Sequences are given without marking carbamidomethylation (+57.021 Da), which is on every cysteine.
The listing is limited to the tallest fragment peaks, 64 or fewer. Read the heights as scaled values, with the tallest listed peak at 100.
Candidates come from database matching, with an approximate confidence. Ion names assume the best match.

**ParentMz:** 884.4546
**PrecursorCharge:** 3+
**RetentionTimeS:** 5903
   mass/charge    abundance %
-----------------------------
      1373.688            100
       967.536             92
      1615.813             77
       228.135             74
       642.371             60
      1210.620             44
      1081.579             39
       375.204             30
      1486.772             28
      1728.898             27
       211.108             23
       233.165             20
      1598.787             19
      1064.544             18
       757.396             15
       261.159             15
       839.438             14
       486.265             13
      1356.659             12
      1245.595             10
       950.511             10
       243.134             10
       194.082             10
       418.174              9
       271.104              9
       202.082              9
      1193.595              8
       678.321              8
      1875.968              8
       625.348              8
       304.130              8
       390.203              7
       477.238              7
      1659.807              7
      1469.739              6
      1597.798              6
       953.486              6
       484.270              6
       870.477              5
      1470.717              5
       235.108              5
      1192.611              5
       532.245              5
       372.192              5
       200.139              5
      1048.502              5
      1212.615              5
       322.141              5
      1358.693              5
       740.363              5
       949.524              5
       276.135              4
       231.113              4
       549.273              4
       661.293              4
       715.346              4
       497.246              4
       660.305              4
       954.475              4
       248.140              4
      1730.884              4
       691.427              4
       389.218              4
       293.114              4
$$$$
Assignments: 261.16 y2 +NK, 389.22 y3 +Q, 486.27 y4 +P, 642.37 y5 +R, 757.40 y6 +D, 870.48 y7 +I, 967.54 y8 +P, 484.27 y8^2, 1081.58 y9 +N, 1210.62 y10 +E, 1373.69 y11 +Y, 1486.77 y12 +I, 1615.81 y13 +E, 1728.90 y14 +I, 1875.97 y15 +F, 1212.62 y20^2, 228.14 b2 +VQ, 375.20 b3 +F, 372.19 y3-NH3, 625.35 y5-NH3, 949.52 y8-H2O, 950.51 y8-NH3, 1064.54 y9-NH3, 1192.61 y10-H2O, 1193.60 y10-NH3, 1356.66 y11-NH3, 1469.74 y12-NH3, 1597.80 y13-H2O, 1598.79 y13-NH3, 211.11 b2-NH3, 200.14 a2, 202.08 int NS, 235.11 int SF, 243.13 int IE, 248.14 int QF-CO, 276.14 int QF, 293.11 int YE, 304.13 int SSF-H2O, 322.14 int SSF, 390.20 int FIE, 477.24 int SFIE, 497.25 int DRPQ
Peptide call: VQFLNSSFIEIYENPIDRPQNK
Posterior probability: 99%
Modifications: none; Chemical formula: C120H183N31O37; Calculated mass: 2650.3391 Da; Backbone bonds with an ion: 16 of 21; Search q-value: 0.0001; Precursor neutral mass: 2650.342 Da; Residues whose order the peaks leave open: V1-Q2, L4-S7, N21-K22

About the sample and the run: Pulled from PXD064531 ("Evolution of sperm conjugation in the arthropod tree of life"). Conditions of this sample: organism: Cuerna striata; material: spermatostyles (pooled from several males); extract: SDS-PAGE gel slice, in-gel tryptic digest; fraction: gel slice 3. Protease used: trypsin. The instrument was Orbitrap Fusion Lumos.